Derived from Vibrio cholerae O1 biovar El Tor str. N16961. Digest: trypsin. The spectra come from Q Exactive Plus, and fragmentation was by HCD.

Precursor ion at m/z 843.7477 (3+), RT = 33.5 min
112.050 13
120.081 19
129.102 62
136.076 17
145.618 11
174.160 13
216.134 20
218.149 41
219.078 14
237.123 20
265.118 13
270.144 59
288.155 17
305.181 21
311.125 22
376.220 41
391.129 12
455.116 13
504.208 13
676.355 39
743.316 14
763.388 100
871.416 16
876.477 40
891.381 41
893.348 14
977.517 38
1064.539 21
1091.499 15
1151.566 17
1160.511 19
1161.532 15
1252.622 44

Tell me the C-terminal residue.
Alanine, A.

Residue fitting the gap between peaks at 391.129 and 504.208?
Observed 113.079, residue mass 113.084, matched to leucine or isoleucine (L/I).

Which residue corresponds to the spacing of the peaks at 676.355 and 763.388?
The peaks are 87.033 apart, matching serine (S) with residue mass 87.032.

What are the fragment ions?
218.149 -> y2 +KA; 305.181 -> y3 +S; 376.220 -> y4 +A; 676.355 -> y7 +SNV; 763.388 -> y8 +S; 876.477 -> y9 +I; 977.517 -> y10 +T; 1064.539 -> y11 +S; 1151.566 -> y12 +S; 1252.622 -> y13 +T; 219.078 -> b2 +MS; 391.129 -> b4 +GD; 504.208 -> b5 +L; 891.381 -> b9; 1091.499 -> b11 +TV; 288.155 -> y3-NH3; 1160.511 -> b12-H2O; 216.134 -> internal SK

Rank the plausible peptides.
  MSGDLSSNVTVSVTSSTISSNVASKA, probability 0.99